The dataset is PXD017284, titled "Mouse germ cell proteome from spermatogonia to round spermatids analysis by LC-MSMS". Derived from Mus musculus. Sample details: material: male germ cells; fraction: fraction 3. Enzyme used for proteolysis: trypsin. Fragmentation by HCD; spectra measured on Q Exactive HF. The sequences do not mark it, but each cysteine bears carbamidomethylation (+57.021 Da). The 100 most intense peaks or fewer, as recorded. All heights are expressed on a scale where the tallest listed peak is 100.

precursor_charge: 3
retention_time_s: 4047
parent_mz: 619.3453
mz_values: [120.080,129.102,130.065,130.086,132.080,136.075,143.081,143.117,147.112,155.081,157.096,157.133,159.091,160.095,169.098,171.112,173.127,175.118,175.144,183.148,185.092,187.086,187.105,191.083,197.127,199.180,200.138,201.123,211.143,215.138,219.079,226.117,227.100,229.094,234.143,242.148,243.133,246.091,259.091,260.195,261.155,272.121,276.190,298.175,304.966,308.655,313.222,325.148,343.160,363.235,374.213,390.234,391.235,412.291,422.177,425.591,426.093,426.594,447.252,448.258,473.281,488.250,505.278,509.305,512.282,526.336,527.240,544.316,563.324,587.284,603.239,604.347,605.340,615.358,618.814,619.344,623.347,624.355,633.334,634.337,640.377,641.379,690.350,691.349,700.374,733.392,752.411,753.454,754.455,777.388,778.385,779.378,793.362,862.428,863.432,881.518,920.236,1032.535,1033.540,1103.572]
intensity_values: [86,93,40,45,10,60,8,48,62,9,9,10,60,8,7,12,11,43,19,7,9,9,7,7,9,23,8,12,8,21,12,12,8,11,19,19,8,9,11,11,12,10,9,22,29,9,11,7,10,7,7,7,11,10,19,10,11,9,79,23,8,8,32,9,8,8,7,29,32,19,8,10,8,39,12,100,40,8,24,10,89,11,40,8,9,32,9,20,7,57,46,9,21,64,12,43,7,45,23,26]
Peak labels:
y1 +K 147.112
y2 +I 260.195
y3 +M 391.235
y4 +N 505.278
y5 +V 604.347
y6 +E 733.392
y7 +E 862.428
y9 +GI 1032.535
y10 +A 1103.572
b3 +KLA 313.222
b4 +V 412.291
b5 +N 526.336
b6 +N 640.377
b7 +I 753.454
b9 +AG 881.518
y1-H2O 129.102
y1-NH3 130.086
y3-NH3 374.213
y4-NH3 488.250
b5-NH3 509.305
b6-NH3 623.347
prec+++ 619.344
internal IAG 242.148
internal EVN-H2O 325.148
internal EVN 343.160
b6-NH3 iso1 624.355
b6 iso1 641.379
b7 iso1 754.455
y7 iso1 863.432
y9 iso1 1033.540
Putative peptide: KLAVNNIAGIEEVNMIK - firm
PTMs: none
Chemical formula: C81H142N22O25S
Calculated monoisotopic mass: 1855.0237 Da
Mass error: -5.2 ppm
Intensity explained: 40%
Protein: Transcription factor BTF3 homolog 4 (Btf3l4, Q9CQH7)
Position in protein: 45-61
Protein's organism: Mus musculus
Observed mass: 1855.014 Da
Stretches of unproven order: K1-A3